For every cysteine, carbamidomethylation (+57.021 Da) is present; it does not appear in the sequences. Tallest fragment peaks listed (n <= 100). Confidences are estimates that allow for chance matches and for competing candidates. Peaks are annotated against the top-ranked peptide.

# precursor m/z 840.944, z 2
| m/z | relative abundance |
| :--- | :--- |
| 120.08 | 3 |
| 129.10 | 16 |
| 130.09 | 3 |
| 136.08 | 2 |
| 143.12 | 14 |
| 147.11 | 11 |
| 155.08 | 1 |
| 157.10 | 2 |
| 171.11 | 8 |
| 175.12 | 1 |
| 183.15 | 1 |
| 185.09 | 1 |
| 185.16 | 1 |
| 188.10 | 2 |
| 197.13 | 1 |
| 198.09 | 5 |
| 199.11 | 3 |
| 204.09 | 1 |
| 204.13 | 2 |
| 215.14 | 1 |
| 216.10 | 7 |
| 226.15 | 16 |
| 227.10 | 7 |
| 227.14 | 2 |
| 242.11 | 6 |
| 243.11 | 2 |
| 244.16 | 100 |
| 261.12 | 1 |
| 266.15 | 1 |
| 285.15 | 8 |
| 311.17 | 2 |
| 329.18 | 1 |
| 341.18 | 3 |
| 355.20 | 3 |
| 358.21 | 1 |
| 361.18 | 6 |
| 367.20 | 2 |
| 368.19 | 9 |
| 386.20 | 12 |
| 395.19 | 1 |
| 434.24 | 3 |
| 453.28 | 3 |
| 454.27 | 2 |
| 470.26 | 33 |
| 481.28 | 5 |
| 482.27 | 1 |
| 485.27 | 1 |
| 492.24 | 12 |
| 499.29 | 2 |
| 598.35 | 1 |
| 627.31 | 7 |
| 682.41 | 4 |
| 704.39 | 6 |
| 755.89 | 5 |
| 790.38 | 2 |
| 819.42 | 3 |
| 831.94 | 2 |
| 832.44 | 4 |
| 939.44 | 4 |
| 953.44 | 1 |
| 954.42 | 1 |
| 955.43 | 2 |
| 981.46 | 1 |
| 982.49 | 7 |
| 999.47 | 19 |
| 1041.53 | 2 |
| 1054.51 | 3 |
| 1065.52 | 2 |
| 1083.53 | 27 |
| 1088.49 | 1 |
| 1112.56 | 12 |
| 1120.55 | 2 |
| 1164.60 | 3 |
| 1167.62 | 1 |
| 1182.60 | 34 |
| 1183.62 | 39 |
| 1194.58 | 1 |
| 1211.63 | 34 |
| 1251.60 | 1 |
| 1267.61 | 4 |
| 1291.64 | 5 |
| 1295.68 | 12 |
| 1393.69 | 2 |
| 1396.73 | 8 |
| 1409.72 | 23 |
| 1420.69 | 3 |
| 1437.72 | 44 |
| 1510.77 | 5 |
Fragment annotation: 147.11 -> y1; 244.16 -> y2; 470.26 -> y4; 682.41 -> y6; 819.42 -> y7; 982.49 -> y8; 1083.53 -> y9; 1182.60 -> y10; 1295.68 -> y11; 1396.73 -> y12; 1510.77 -> y13; 755.89 -> y13(2+); 171.11 -> b2; 285.15 -> b3; 386.20 -> b4; 499.29 -> b5; 598.35 -> b6; 999.47 -> b9; 1112.56 -> b10; 1211.63 -> b11; 1437.72 -> b13; 129.10 -> y1-H2O; 130.09 -> y1-NH3; 226.15 -> y2-H2O; 227.14 -> y2-NH3; 355.20 -> y3-H2O; 1065.52 -> y9-H2O; 1164.60 -> y10-H2O; 368.19 -> b4-H2O; 481.28 -> b5-H2O; 981.46 -> b9-H2O; 1420.69 -> b13-NH3; 143.12 -> a2; 358.21 -> a4; 1409.72 -> a13; 831.94 -> parent-H2O(2+); 832.44 -> parent-NH3(2+); 188.10 -> internal-NT-CO; 197.13 -> internal-VP; 198.09 -> internal-NT-H2O; 199.11 -> internal-PE-CO; 215.14 -> internal-TL; 216.10 -> internal-NT; 227.10 -> internal-PE; 311.17 -> internal-INT-H2O; 329.18 -> internal-INT; 136.08 -> imm. Y
Proposed peptide: GINTLVTYDLVPEPK with a sodium ion in place of a proton (+21.982 Da) (unlocalised)
Est. probability: 90%
Runners-up: none found
From protein: Cytochrome c oxidase subunit 5A, mitochondrial (COX5A, Q53CF8)
Species: Macaca mulatta

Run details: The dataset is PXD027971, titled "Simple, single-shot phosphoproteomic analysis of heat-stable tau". Species in the dataset: Macaca mulatta and Rattus norvegicus. Proteins were cut into peptides with trypsin. Tandem mass spectra were obtained on Q Exactive.